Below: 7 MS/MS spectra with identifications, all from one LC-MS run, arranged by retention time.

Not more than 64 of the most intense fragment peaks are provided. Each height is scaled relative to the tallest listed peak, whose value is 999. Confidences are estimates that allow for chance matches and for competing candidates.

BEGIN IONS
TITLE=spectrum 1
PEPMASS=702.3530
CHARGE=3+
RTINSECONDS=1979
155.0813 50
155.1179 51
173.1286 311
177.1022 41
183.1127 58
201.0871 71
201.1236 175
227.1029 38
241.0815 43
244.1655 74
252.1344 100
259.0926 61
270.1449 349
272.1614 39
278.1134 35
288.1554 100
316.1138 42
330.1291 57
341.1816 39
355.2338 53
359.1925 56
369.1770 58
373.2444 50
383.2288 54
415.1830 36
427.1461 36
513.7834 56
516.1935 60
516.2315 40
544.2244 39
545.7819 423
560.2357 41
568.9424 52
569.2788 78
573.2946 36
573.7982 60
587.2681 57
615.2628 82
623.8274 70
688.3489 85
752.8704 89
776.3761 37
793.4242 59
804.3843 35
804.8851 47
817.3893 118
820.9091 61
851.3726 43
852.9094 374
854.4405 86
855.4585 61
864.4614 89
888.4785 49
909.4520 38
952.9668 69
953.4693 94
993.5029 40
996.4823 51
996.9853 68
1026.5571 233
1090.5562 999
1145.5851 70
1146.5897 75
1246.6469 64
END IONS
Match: LSSIAEEEGVPEATEM[Oxidation]IRK
Certainty: firm, 99%
Interpreted peaks:
173.1286  a2
183.1127  b2-H2O
201.0871  AE internal
201.1236  b2
227.1029  PE internal
241.0815  EE-H2O internal
259.0926  EE internal
270.1449  b3-H2O
272.1614  SIA internal
288.1554  b3
316.1138  EEG internal
330.1291  AEE internal
359.1925  SSIA internal
383.2288  b4-H2O
415.1830  EEGV internal
513.7834  y9-CH4SO(2+)
545.7819  y9(2+)
623.8274  y11(2+)
688.3489  y12(2+)
752.8704  y13(2+)
793.4242  y6
817.3893  y14(2+)
820.9091  y15-CH4SO(2+)
852.9094  y15(2+)
864.4614  y7
909.4520  y16(2+)
952.9668  y17(2+)
953.4693  y17(2+)+i
993.5029  y8
996.4823  y18(2+)
996.9853  y18(2+)+i
1026.5571  y9-CH4SO
1090.5562  y9
1246.6469  y11

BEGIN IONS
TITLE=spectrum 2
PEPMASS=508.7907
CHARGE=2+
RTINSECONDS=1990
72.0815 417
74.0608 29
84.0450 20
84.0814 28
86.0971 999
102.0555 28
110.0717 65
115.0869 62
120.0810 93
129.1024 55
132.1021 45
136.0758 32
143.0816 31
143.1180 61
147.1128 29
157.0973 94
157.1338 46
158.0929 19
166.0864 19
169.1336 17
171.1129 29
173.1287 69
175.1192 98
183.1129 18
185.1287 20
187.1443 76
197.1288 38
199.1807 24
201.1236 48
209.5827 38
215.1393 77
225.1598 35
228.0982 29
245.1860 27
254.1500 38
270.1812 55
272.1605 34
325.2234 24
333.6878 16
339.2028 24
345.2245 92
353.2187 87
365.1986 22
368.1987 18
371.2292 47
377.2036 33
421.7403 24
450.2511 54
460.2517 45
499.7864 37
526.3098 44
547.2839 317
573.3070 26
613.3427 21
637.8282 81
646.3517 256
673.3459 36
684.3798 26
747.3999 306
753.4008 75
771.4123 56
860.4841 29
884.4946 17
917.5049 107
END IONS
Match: VGLTVSDAVR
Certainty: firm, 99%
Interpreted peaks:
72.0815  imm. V
74.0608  imm. T
86.0971  imm. L/I
129.1024  a2
143.1180  GL-CO internal
157.0973  b2
158.0929  y1-NH3
171.1129  GL internal
173.1287  TV-CO internal
175.1192  y1
183.1129  TV-H2O internal
187.1443  LT-CO internal
197.1288  LT-H2O internal
201.1236  TV internal
215.1393  LT internal
254.1500  GLT-H2O internal
270.1812  b3
272.1605  GLT internal
345.2245  y3
353.2187  b4-H2O
365.1986  y7-H2O(2+)
371.2292  b4
421.7403  y8-H2O(2+)
450.2511  y9-H2O(2+)
460.2517  y4
499.7864  precursor-H2O(2+)
547.2839  y5
646.3517  y6
747.3999  y7
860.4841  y8
917.5049  y9

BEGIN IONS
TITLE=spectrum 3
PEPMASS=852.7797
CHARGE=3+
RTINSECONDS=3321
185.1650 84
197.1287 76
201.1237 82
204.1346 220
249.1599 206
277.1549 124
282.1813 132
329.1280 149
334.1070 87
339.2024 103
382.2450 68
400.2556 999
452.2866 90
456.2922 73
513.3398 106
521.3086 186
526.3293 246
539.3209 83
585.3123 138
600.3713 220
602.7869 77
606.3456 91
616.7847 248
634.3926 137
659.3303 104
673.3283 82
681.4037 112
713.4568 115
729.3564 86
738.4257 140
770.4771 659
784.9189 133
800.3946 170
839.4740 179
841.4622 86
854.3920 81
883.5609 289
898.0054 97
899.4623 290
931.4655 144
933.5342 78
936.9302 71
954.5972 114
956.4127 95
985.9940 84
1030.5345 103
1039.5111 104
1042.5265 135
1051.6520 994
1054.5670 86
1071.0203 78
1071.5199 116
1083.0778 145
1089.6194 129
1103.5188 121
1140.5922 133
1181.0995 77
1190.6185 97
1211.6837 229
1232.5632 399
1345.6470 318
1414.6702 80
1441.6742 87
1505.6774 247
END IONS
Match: LYDTVHAVGM[Oxidation]ELC[Carbamidomethyl]PALGISIPVGK
Certainty: firm, 99%
Interpreted peaks:
197.1287  PV internal
201.1237  TV internal
204.1346  y2
249.1599  a2
277.1549  b2
282.1813  PAL internal
329.1280  C[Carbamidomethyl]PA internal
334.1070  GM[Oxidation]E internal
339.2024  PALG internal
382.2450  y4-H2O
400.2556  y4
452.2866  PALGI internal
513.3398  y5
526.3293  y11(2+)
539.3209  PALGIS internal
600.3713  y6
606.3456  y12(2+)
616.7847  b11(2+)
673.3283  b12(2+)
713.4568  y7
729.3564  b6
770.4771  y8
800.3946  b7
883.5609  y9
899.4623  b8
954.5972  y10
1051.6520  y11
1083.0778  y21(2+)
1103.5188  b10
1140.5922  y22(2+)
1211.6837  y12
1232.5632  b11
1345.6470  b12
1441.6742  b13-CH4SO
1505.6774  b13

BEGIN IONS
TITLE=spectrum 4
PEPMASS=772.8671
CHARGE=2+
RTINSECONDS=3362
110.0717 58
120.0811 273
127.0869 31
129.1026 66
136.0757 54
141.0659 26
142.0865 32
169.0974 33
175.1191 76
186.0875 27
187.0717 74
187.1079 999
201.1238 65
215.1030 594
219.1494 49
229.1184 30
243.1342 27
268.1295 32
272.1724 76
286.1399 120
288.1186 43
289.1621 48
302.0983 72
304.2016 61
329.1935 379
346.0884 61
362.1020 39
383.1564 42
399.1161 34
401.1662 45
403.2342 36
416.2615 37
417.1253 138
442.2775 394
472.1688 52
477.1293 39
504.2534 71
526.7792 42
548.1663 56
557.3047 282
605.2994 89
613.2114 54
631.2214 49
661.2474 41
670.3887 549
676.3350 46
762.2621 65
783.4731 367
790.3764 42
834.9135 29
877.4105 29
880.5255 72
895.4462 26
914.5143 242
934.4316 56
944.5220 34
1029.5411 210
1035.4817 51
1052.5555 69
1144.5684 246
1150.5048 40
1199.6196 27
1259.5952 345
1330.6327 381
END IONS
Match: DVADDDMILDIGPR
Certainty: firm, 99%
Interpreted peaks:
175.1191  y1
187.0717  AD internal
187.1079  a2
201.1238  LD-CO internal
215.1030  b2
229.1184  LD internal
268.1295  b3-H2O
272.1724  y2
286.1399  b3
302.0983  ADD internal
329.1935  y3
346.0884  DDD internal
362.1020  DDM internal
383.1564  b4-H2O
401.1662  b4
417.1253  ADDD internal
442.2775  y4
477.1293  DDDM internal
557.3047  y5
613.2114  b6-H2O
631.2214  b6
670.3887  y6
762.2621  b7
783.4731  y7
914.5143  y8
1029.5411  y9
1144.5684  y10
1259.5952  y11
1330.6327  y12

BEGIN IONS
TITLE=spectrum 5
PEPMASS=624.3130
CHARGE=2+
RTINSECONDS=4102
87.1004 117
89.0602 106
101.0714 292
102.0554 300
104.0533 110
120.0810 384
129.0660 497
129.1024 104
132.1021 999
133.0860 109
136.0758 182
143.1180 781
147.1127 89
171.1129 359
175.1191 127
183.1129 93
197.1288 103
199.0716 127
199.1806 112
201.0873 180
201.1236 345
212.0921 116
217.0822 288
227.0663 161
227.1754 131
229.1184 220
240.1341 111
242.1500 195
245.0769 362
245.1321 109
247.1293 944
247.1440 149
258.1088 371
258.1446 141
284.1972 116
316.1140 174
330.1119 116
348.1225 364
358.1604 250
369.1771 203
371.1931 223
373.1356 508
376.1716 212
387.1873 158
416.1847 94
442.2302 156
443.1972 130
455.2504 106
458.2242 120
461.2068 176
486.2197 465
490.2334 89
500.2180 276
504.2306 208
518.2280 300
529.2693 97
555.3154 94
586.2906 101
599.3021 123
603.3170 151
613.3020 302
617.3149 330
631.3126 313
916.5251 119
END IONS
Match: GISEMLLGAEDL
Certainty: firm, 99%
Interpreted peaks:
101.0714  GA-CO internal
102.0554  imm. E
104.0533  imm. M
129.0660  GA internal
132.1021  y1
143.1180  a2
171.1129  b2
183.1129  IS-H2O internal
199.0716  SE-H2O internal
199.1806  LL-CO internal
201.0873  AE internal
201.1236  IS internal
217.0822  SE internal
227.0663  ED-H2O internal
227.1754  LL internal
229.1184  y2-H2O
240.1341  b3-H2O
242.1500  LGA internal
245.0769  ED internal
245.1321  ML internal
247.1293  y2
258.1088  GAE internal
258.1446  b3
284.1972  LLG internal
316.1140  AED internal
330.1119  SEM-H2O internal
348.1225  SEM internal
358.1604  y3-H2O
369.1771  b4-H2O
371.1931  LGAE internal
373.1356  GAED internal
376.1716  y3
387.1873  b4
461.2068  ISEM internal
486.2197  y5-H2O
490.2334  a5
500.2180  b5-H2O
504.2306  y5
518.2280  b5
599.3021  y6-H2O
603.3170  a6
613.3020  b6-H2O
617.3149  y6
631.3126  b6

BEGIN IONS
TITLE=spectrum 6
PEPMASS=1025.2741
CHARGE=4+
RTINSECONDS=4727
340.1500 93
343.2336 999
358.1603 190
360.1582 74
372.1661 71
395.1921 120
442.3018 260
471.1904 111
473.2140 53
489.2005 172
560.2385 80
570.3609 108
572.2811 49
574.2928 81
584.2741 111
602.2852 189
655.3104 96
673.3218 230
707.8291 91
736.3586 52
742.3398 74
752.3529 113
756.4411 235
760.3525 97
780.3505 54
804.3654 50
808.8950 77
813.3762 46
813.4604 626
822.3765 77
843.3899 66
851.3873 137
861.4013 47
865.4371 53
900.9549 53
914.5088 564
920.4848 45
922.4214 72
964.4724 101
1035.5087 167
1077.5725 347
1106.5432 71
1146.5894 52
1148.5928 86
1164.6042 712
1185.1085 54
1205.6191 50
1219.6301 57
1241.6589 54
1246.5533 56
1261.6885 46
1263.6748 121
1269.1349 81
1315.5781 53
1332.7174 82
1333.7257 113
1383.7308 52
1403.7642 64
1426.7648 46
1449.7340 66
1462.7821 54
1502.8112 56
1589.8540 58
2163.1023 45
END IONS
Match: ELDMLASTGEQASVALLAIALHGEDIDAVSYTGWQVPVK
Certainty: firm, 99%
Interpreted peaks:
340.1500  b3-H2O
343.2336  y3
358.1603  b3
360.1582  LDM internal
372.1661  GWQ internal
442.3018  y4
471.1904  b4-H2O
473.2140  TGWQ internal
489.2005  b4
570.3609  y5
574.2928  y10-NH3(2+)
584.2741  b5-H2O
602.2852  b5
655.3104  b6-H2O
673.3218  b6
742.3398  b7-H2O
756.4411  y6
760.3525  b7
813.4604  y7
843.3899  b8-H2O
861.4013  b8
914.5088  y8
1077.5725  y9
1146.5894  b23(2+)
1164.6042  y10
1185.1085  y22(2+)
1241.6589  y23(2+)
1246.5533  b12
1263.6748  y11
1315.5781  b13-H2O
1426.7648  y27(2+)
1449.7340  y13

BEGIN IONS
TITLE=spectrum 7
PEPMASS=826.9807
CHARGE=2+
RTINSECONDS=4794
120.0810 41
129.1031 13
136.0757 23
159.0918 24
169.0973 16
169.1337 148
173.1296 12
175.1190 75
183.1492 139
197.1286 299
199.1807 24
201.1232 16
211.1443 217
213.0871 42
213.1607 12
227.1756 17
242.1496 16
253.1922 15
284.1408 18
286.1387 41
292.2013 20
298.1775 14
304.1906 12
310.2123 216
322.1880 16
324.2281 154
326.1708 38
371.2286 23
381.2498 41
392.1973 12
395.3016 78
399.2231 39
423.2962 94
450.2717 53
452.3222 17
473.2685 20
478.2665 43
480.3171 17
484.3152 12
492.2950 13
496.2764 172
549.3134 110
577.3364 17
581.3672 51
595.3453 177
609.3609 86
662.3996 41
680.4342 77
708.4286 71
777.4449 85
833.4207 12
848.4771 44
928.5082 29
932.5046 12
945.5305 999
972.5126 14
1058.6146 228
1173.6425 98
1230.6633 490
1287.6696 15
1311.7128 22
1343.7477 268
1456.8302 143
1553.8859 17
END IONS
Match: VPLLGDIPWIGGLFR
Certainty: firm, 99%
Interpreted peaks:
120.0810  imm. F
159.0918  imm. W
169.1337  a2
175.1190  y1
183.1492  PL-CO internal
197.1286  b2
199.1807  LL-CO internal
211.1443  PL internal
227.1756  LL internal
284.1408  PW internal
286.1387  LGD internal
292.2013  b3-H2O
310.2123  b3
322.1880  y2
324.2281  PLL internal
326.1708  DIP internal
381.2498  PLLG internal
395.3016  a4
399.2231  LLGD internal
423.2962  b4
452.3222  a5
473.2685  y8(2+)
480.3171  b5
492.2950  y4
496.2764  PLLGD internal
549.3134  y5
577.3364  b6-H2O
595.3453  b6
609.3609  PLLGDI internal
662.3996  y6
680.4342  a7
708.4286  b7
777.4449  y14(2+)
848.4771  y7
928.5082  y8-NH3
945.5305  y8
1058.6146  y9
1173.6425  y10
1230.6633  y11
1343.7477  y12
1456.8302  y13
1553.8859  y14

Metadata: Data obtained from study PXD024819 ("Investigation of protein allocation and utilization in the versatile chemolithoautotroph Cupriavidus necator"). Sample from Cupriavidus necator H16. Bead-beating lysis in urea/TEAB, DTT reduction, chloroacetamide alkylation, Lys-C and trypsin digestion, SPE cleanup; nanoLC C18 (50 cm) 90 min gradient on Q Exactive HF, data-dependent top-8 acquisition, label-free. Experimental condition: strain: H16 (DSM 428); genome: GCA_000009285.2; material: whole cells; setting: chemostat steady state; medium: minimal medium, ammonium limitation (fructose carbon source); dilution rate: 0.25 per hour. The protease here was trypsin. Acquisition details: instrument Q Exactive HF, fragmentation HCD.